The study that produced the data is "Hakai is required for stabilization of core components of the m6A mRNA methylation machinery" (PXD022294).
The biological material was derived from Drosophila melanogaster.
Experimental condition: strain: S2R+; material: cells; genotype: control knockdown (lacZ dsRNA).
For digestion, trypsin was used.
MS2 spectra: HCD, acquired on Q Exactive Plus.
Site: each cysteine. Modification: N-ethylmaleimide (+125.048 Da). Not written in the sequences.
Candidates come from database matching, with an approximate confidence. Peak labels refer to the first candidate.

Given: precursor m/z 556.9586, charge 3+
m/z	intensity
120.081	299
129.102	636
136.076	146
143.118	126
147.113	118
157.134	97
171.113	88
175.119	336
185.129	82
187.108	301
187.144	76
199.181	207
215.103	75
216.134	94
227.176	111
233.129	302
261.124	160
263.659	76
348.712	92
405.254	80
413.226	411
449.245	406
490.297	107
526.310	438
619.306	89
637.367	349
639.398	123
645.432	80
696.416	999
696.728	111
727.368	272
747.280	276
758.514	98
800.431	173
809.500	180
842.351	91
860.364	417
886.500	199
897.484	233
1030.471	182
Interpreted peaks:
mz,ion
175.119,y1
413.226,y3
526.310,y4
263.659,y4^2
639.398,y5
696.416,y6
348.712,y6^2
809.500,y7
405.254,y7^2
727.368,y13^2
216.134,b2
747.280,b7
860.364,b8
1030.471,b10
842.351,b8-H2O
143.118,internal-LG-CO
171.113,internal-LG
199.181,internal-LL-CO
227.176,internal-LL
Call: SKGEDDDLLGLITHR [99%]
Molecular formula: C70H117N21O26
Calculated mass: 1667.8479 Da
Share of listed intensity explained: 53%
Bond coverage: 8 of 14
From protein: beta-mannosidase (beta-Man, Q9VMY5)
Measured neutral mass: 1667.854 Da
Order not shown by the fragments: S1-K2, G3-D7, T13-H14